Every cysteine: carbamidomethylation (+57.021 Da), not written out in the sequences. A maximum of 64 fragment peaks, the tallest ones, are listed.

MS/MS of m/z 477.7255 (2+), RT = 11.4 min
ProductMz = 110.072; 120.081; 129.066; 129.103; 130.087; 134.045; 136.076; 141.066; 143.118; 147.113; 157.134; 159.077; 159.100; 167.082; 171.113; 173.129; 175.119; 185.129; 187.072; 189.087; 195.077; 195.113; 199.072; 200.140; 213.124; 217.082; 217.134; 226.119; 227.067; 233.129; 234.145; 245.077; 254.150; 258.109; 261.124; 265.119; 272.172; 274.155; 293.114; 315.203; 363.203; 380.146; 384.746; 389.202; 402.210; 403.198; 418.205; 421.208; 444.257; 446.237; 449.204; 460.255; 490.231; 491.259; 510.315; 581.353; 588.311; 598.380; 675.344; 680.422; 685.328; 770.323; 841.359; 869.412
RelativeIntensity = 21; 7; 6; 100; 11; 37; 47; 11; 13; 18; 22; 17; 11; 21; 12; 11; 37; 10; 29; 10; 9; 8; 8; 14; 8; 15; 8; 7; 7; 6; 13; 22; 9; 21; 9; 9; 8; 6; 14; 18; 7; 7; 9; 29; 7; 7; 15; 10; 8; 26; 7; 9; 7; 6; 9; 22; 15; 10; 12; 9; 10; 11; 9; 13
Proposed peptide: LAKYESED (90%)
Explained intensity: 20% | Cleavages seen: 3 of 7 | Organism: Mus musculus | Precursor neutral mass: 953.436 Da | Stretches of unproven order: K3-E7
Fragment matches: 134.045 -> y1, 136.076 -> imm. Y, 157.134 -> a2, 185.129 -> b2, 245.077 -> y2-H2O, 588.311 -> b5-NH3, 675.344 -> b6-NH3, 770.323 -> y6, 841.359 -> y7

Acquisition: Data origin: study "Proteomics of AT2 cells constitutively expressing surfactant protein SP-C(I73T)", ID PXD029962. In terms of species, the sample is from Mus musculus. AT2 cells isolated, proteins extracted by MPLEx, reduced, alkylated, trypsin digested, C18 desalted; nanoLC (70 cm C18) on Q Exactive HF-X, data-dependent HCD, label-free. Recorded for this sample: strain: C57BL/6J; material: isolated lung alveolar type 2 cells; genotype: wild type (WT/CreERT). The protein sample was treated with trypsin for digestion. Fragmentation type: HCD.